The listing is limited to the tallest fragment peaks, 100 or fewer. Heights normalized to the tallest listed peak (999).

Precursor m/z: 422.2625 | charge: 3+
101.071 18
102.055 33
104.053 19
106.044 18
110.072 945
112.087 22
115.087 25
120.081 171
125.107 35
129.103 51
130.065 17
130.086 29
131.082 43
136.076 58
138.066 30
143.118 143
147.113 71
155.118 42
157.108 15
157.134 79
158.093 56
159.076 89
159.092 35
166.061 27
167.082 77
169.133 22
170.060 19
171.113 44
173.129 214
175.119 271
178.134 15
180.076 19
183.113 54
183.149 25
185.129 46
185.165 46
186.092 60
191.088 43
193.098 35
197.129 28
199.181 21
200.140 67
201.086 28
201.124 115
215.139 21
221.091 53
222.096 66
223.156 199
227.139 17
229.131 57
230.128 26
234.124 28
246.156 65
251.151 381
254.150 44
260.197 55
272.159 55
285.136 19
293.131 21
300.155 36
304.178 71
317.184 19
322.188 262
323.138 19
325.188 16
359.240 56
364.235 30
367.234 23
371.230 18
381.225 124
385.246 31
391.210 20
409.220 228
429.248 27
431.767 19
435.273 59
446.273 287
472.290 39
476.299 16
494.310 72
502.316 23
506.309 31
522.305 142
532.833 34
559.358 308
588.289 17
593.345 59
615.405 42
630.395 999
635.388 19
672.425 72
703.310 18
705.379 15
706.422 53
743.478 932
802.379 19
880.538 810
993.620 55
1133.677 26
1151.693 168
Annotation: 110.072: imm H | 112.087: imm R-NH3 | 131.082: internal SA-CO | 157.108: y1-H2O | 157.134: internal AL-CO | 158.093: y1-NH3 | 159.076: internal SA | 173.129: a2 | 175.119: y1 | 183.113: b2-H2O | 185.129: internal AL | 201.124: b2 | 223.156: internal LH-CO | 229.131: y2-NH3 | 246.156: y2 | 251.151: internal LH | 254.150: b3-H2O | 272.159: b3 | 322.188: internal ALH | 359.240: y3 | 364.235: internal LHL | 367.234: b4-H2O | 385.246: b4 | 409.220: internal SALH | 429.248: y4-NH3 | 431.767: y8-H2O²⁺ | 435.273: internal ALHL | 446.273: y4 | 494.310: a5 | 522.305: b5 | 532.833: y10²⁺ | 559.358: y5 | 630.395: y6 | 635.388: b6 | 706.422: b7 | 743.478: y7 | 880.538: y8 | 993.620: y9 | 1133.677: y11-H2O | 1151.693: y11
Likeliest peptide: LSALHLAISLAR
Confidence: 99%
Molecular formula: C57H101N17O15
Calculated mass: 1263.7663 Da
Precursor error: -0.5 ppm
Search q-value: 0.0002
Protein: Formaldehyde dismutase (fdm1, A0ABY3YVS7)
Precursor neutral mass: 1263.766 Da

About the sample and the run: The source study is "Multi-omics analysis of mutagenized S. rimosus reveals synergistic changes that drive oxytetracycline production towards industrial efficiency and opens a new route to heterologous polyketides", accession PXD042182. The origin of the sample is Streptomyces rimosus subsp. rimosus. The digestion used trypsin. Tandem mass spectra were obtained on Q Exactive HF. The software merged each recognised isotope cluster into one peak at charge 1.